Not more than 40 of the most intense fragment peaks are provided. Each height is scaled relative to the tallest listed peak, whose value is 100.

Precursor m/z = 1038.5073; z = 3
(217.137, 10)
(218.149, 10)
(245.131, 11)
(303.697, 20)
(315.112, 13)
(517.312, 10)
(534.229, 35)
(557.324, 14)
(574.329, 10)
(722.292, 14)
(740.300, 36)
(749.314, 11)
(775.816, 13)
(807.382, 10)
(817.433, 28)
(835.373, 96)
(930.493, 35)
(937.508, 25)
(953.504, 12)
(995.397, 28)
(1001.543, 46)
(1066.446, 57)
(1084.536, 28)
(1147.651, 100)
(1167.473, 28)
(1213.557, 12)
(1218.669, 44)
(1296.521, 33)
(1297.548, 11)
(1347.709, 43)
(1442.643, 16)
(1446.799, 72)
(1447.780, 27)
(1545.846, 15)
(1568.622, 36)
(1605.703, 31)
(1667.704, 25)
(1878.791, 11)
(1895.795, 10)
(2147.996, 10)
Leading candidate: RFDN(+0.98)GMIC(+57.02)ATENSAVVEAPIYKEWLAK, probability 98%
Modified residues: deamidation on N4 and carbamidomethylation on C8; Molecular formula: C138H213N35O43S2; Monoisotopic mass: 3112.4998 Da; Explained intensity: 72%; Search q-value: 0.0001; Protein match: Aldehyde-alcohol dehydrogenase (adhE, A0AAX1K2M4); Order taken from the database: R1-N4, G5-M6, N12-S13, P19-I20, Y21-E23, W24-L25, A26-K27
Peak labels: 218.149 [y(2)], 517.312 [y(4)], 937.508 [y(7)], 1147.651 [y(9)], 574.329 [y(9)²⁺], 1218.669 [y(10)], 1347.709 [y(11)], 1446.799 [y(12)], 1545.846 [y(13)], 534.229 [b(4)], 722.292 [b(6)], 835.373 [b(7)], 995.397 [b(8)], 1066.446 [b(9)], 1167.473 [b(10)], 1296.521 [b(11)], 749.314 [b(13)²⁺], 1568.622 [b(14)], 1667.704 [b(15)], 1895.795 [b(17)], 740.300 [b(13)-H2O²⁺], 775.816 [b(14)-H2O²⁺], 1878.791 [b(17)-NH3], 807.382 [a(7)], 217.137 [int. MI-CO], 245.131 [int. MI]

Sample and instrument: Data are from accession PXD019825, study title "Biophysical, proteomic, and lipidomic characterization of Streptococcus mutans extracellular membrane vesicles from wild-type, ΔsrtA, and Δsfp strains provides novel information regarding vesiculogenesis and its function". Sample origin: Streptococcus mutans serotype C. Proteolysis: trypsin. The data come from Q Exactive HF.